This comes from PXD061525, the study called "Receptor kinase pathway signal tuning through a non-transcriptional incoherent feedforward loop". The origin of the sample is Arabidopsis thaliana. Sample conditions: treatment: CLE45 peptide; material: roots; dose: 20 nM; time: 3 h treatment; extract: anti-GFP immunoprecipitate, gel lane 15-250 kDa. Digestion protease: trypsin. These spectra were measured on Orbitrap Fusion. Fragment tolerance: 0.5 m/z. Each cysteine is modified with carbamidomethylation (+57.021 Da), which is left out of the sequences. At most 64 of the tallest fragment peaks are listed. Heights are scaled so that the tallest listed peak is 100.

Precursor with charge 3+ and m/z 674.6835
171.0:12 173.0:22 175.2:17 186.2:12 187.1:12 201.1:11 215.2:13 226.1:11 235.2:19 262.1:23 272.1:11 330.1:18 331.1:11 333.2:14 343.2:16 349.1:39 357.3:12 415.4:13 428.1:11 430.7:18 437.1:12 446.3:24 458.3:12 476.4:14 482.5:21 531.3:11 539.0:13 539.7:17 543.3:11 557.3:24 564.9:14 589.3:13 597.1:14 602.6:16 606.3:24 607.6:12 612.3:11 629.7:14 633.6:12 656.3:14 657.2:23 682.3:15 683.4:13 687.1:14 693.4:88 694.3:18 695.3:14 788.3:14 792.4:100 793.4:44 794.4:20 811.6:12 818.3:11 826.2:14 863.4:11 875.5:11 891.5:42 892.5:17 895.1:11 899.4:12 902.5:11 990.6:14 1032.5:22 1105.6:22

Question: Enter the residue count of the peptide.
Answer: Its length is 19 residues.

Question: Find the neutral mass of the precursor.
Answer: M = (m/z − 1.00728) × 3 = 2021.029 Da.

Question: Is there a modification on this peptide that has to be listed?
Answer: Negative.

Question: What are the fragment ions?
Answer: 175.2 -> y1; 201.1 -> b2; 262.1 -> y2; 330.1 -> b3; 333.2 -> y3; 446.3 -> y4; 557.3 -> b5; 589.3 -> y5-NH3; 606.3 -> y5; 693.4 -> y6; 694.3 -> y6 M+1; 792.4 -> y7; 793.4 -> y7 M+1; 891.5 -> y8; 892.5 -> y8 M+1; 899.4 -> b9-H2O; 990.6 -> y9; 1032.5 -> b10; 1105.6 -> y10

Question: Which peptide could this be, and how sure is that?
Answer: SIENLGFGVDVVVSCLASR
Match confidence: 99%

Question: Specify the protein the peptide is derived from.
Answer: Divinyl chlorophyllide a 8-vinyl-reductase, chloroplastic (DVR, Q1H537), residues 152 to 170 (not unique: other genes encoding it, 1).